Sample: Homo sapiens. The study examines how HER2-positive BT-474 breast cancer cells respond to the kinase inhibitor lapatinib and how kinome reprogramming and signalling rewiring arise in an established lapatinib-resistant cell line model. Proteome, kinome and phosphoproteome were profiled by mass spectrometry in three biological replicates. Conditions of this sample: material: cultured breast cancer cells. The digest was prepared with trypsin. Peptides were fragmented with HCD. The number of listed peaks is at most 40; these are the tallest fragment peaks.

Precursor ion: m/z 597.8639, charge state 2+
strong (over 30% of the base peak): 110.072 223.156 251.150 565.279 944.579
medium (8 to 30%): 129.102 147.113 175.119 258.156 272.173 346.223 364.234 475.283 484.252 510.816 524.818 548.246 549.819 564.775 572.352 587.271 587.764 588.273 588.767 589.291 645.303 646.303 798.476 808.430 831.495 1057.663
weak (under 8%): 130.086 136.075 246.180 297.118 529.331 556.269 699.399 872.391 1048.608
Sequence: HILTGKEVAVK
Certainty: confident
Close rivals: none
Measured neutral mass: 1193.713 Da
Residues whose order the peaks leave open: T4-A9
Assignments: y9 at 944.579 | a2 at 223.156 | b2 at 251.150 | Imm-H at 110.072 | y1-H2O at 129.102 | y8 at 831.495 | y1 at 147.113 | b3-H2O at 346.223 | y10 at 1057.663 | b3 at 364.234 | b9 2+ at 475.283 | b10 2+ at 524.818 | y1-NH3 at 130.086 | y2 at 246.180 | b10 at 1048.608 | y10 2+ at 529.331